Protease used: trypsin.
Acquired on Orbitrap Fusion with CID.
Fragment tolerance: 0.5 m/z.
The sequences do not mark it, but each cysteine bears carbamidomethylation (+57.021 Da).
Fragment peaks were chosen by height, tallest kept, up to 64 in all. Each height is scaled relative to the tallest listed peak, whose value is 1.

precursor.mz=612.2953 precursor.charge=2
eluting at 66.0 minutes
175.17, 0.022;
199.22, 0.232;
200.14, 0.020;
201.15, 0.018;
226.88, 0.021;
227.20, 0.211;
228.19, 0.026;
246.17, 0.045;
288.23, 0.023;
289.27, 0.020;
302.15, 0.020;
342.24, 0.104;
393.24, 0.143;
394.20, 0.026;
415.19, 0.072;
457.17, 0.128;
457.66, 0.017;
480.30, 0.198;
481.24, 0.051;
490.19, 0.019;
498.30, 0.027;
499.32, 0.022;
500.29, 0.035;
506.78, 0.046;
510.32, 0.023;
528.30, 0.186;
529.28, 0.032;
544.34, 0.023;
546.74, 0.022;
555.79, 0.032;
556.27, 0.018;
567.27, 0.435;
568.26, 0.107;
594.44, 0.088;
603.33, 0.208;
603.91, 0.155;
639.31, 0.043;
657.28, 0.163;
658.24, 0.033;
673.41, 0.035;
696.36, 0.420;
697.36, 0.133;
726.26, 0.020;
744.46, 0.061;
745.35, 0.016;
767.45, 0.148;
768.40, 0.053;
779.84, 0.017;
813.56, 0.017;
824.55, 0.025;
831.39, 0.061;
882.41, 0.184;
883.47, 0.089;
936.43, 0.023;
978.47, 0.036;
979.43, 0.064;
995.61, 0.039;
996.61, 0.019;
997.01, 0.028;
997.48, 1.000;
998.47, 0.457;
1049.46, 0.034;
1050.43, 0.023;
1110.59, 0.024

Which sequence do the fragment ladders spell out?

The uncharged mass of the precursor at m/z 612.2953 (2+) is 1222.576 Da.

Starting from water plus a proton (19.018), the y series reads from the C-terminus:
y1 175.17: +156.15 = R
y2 246.17: +71.00 = A
y3 393.24: +147.07 = F
y4 480.30: +87.06 = S
y5 567.27: +86.97 = S
y6 696.36: +129.09 = E
y7 767.45: +71.09 = A
y8 882.41: +114.96 = D
y9 997.48: +115.07 = D
y10 1110.59: +113.11 = L/I
End of the y ladder to MH+: 112.99 = L/I

Series: b; read from: N-terminus; start: a proton (1.007):
b2 227.20: +226.19 = a mass that would fit E + P, or L/I + L/I
b3 342.24: +115.04 = D
b4 457.17: +114.93 = D
b5 528.30: +71.13 = A
b6 657.28: +128.98 = E
b7 744.46: +87.18 = S
b8 831.39: +86.93 = S
b9 978.47: +147.08 = F
b10 1049.46: +70.99 = A
Mass difference, last b ion to MH+ minus H2O: 156.11 = R

With a calculated mass of 1222.583 Da, LLDDAESSFAR is the matched peptide. Caveat: nothing in these steps tells L from I.

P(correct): 0.99
Assignments: 175.17 (y1) | 199.22 (a2) | 227.20 (b2) | 246.17 (y2) | 342.24 (b3) | 393.24 (y3) | 394.20 (y3 iso1) | 457.17 (b4) | 480.30 (y4) | 481.24 (y4 iso1) | 500.29 (a5) | 510.32 (b5-H2O) | 528.30 (b5) | 529.28 (b5 iso1) | 555.79 (y10++) | 567.27 (y5) | 568.26 (y5 iso1) | 603.33 (precursor-H2O++) | 639.31 (b6-H2O) | 657.28 (b6) | 658.24 (b6 iso1) | 696.36 (y6) | 697.36 (y6 iso1) | 726.26 (b7-H2O) | 744.46 (b7) | 745.35 (b7 iso1) | 767.45 (y7) | 768.40 (y7 iso1) | 831.39 (b8) | 882.41 (y8) | 883.47 (y8 iso1) | 978.47 (b9) | 979.43 (y9-H2O) | 997.48 (y9) | 998.47 (y9 iso1) | 1049.46 (b10) | 1050.43 (b10 iso1) | 1110.59 (y10)